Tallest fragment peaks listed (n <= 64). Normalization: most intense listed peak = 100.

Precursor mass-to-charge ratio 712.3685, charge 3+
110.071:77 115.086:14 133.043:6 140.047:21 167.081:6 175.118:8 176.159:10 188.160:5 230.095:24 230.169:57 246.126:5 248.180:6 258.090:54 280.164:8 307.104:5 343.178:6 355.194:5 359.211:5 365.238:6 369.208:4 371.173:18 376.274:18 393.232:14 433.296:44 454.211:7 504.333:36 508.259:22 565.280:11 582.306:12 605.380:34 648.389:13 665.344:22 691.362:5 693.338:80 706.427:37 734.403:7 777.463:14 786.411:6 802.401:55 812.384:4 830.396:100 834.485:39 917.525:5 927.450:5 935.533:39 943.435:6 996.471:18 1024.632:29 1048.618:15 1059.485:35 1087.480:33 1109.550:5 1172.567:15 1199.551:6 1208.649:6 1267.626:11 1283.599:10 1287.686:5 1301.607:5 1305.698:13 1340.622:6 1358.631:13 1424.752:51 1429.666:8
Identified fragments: 830.40 = b5, 693.34 = b4, 110.07 = immonium H, 230.17 = whole tag, 802.40 = a5, 258.09 = PC[Carbamidomethyl] internal, 1424.75 = y12-H2O, 433.30 = y2, 834.49 = y7, 935.53 = y8, 706.43 = y5, 504.33 = y3, 1059.49 = a7, 605.38 = y4, 1087.48 = b7, 230.10 = PC[Carbamidomethyl]-CO internal, 508.26 = b2, 665.34 = a4, 371.17 = PC[Carbamidomethyl]L internal, 376.27 = y1, 1048.62 = y9, 393.23 = b1, 777.46 = y6, 1305.70 = y11, 1358.63 = b10, 565.28 = b3, 1283.60 = b9-H2O, 1429.67 = b11, 1340.62 = b10-H2O, 365.24 = a1, 1208.65 = y10, 133.04 = immonium C(cam), 1287.69 = y11-H2O, 917.53 = y8-H2O, 927.45 = b6, 1301.61 = b9, 812.38 = b5-H2O
Match: [TMT6plex]-YDGQHPC[Carbamidomethyl]LTGATTAGK[TMT6plex]
Confidence: 0.99
Mods: a TMT 6/10/11-plex tag on the N-terminus, carbamidomethylation on C7 and a TMT 6/10/11-plex tag on K16; Elemental formula: C86[13C]8H149N23[15N]2O29S; Cleavages seen: 15 of 15; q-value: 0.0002; From protein: Bardet-Biedl syndrome 2 protein homolog (NEMVEDRAFT_v1g235159, A7S9V7); Protein's organism: Nematostella vectensis

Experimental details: The sample comes from Nematostella vectensis. Experimental condition: material: decellularized mesoglea (extracellular matrix). Enzyme used for proteolysis: trypsin. MS instrument: Q Exactive.